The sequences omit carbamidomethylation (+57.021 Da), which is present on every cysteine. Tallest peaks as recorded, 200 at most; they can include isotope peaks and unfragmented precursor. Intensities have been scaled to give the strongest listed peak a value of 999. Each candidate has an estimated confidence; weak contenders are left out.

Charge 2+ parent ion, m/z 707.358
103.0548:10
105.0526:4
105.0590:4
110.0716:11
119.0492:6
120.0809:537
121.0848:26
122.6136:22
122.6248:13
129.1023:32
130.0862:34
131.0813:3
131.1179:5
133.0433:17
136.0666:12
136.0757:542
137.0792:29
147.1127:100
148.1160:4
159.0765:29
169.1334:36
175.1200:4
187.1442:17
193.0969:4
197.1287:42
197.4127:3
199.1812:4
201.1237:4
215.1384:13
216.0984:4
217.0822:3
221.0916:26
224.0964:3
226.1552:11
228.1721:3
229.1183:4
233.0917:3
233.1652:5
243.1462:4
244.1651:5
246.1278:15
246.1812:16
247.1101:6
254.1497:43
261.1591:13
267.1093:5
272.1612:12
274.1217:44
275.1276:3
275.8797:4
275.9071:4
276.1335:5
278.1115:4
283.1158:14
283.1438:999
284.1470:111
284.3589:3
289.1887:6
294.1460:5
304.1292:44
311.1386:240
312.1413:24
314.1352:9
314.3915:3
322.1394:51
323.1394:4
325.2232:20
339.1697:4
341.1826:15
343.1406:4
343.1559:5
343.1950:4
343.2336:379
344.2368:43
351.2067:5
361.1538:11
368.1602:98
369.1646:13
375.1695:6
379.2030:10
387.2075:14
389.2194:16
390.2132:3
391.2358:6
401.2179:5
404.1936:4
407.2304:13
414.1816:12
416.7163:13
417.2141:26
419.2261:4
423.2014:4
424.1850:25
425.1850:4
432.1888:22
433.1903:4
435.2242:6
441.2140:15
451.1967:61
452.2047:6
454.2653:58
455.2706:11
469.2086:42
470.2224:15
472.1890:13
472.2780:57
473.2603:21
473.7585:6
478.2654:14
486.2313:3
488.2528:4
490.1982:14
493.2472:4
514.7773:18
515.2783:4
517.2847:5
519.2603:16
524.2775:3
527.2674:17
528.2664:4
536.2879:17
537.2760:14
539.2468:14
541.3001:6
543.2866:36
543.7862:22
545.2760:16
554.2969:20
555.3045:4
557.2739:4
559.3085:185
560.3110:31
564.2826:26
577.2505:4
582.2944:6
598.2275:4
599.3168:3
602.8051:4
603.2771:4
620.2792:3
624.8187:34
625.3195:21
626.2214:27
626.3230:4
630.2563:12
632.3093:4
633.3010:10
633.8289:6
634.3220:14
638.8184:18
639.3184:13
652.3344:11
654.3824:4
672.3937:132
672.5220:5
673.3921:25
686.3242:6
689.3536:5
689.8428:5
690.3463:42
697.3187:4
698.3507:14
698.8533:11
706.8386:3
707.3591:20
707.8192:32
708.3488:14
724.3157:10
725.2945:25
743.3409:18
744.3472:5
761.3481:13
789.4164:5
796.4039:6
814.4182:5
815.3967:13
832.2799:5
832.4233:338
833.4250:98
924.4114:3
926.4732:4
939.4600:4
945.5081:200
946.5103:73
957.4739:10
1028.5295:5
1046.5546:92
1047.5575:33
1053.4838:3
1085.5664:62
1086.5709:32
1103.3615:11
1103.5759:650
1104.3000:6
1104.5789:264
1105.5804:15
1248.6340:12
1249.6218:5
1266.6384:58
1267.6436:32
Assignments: y1 = 147.1127, y2 = 246.1812, y3 = 343.2336, y4 = 472.2780, y5 = 559.3085, y6 = 672.3937, y7 = 832.4233, y7^2 = 416.7163, y8 = 945.5081, y8^2 = 473.2603, y9 = 1046.5546, y10 = 1103.5759, y11 = 1266.6384, y11^2 = 633.8289, b2 = 311.1386, b3 = 368.1602, b4 = 469.2086, b5 = 582.2944, y1-H2O = 129.1023, y1-NH3 = 130.0862, y2-H2O = 228.1721, y3-H2O = 325.2232, y4-H2O = 454.2653, y5-H2O = 541.3001, y6-H2O = 654.3824, y7-H2O = 814.4182, y7-NH3 = 815.3967, y9-H2O^2 = 514.7773, y10-H2O = 1085.5664, y10-H2O^2 = 543.2866, y11-H2O = 1248.6340, y11-NH3 = 1249.6218, y11-H2O^2 = 624.8187, b4-H2O = 451.1967, b5-H2O = 564.2826, b6-H2O = 724.3157, a2 = 283.1438, a4 = 441.2140, a5 = 554.2969, parent-H2O^2 = 698.3507, parent^2 = 707.3591, internal-GT-CO = 131.0813, internal-GT = 159.0765, internal-PV-CO = 169.1334, internal-TL-CO = 187.1442, internal-YG-CO = 193.0969, internal-PV = 197.1287, internal-IS = 201.1237, internal-TL = 215.1384, internal-SE = 217.0822, internal-YG = 221.0916, internal-LC-CO = 246.1278, internal-GTL-H2O = 254.1497, internal-GTL = 272.1612, internal-LC = 274.1217, internal-YGT-H2O = 304.1292, internal-SEP = 314.1352, internal-YGT = 322.1394, internal-CIS-H2O = 343.1406, internal-CIS = 361.1538, internal-TLC = 375.1695, internal-LCI = 387.2075, internal-GTLC = 432.1888, internal-YGTL = 435.2242, internal-TLCI = 488.2528, internal-CISE = 490.1982, imm. F = 120.0809, imm. C(cam) = 133.0433, imm. Y = 136.0757, imm. F 13C = 121.0848, imm. Y 13C = 137.0792, y1 13C = 148.1160, internal-LC 13C = 275.1276, a2 13C = 284.1470, b2 13C = 312.1413, internal-YGT 13C = 323.1394, y3 13C = 344.2368, b3 13C = 369.1646, internal-GTLC 13C = 433.1903, y4-H2O 13C = 455.2706, y8^2 13C = 473.7585, y9-H2O^2 13C = 515.2783, y10-H2O^2 13C = 543.7862, a5 13C = 555.3045, y5 13C = 560.3110, y11-H2O^2 13C = 625.3195, y6 13C = 673.3921, parent-H2O^2 13C = 698.8533, y7 13C = 833.4250, y8 13C = 946.5103, y9 13C = 1047.5575, y10-H2O 13C = 1086.5709, y10 13C = 1104.5789, y10 13C2 = 1105.5804, y11 13C = 1267.6436
Suggested sequence: FYGTLCISEPVK
Reliability: 99%
Calculated mass: 1412.7010 Da
Intensity explained: 88%
Protein's organism: Psylliodes chrysocephalus
Order not fixed by the main ion series: none

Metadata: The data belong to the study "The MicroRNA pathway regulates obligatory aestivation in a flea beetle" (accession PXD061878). Sample from Psylliodes chrysocephalus. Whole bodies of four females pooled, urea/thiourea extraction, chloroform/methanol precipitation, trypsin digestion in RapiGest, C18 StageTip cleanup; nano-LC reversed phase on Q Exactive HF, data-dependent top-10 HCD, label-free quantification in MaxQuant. Experimental condition: material: whole body, adult females (pool of 4). The enzyme used for digestion was trypsin. Fragmentation: HCD.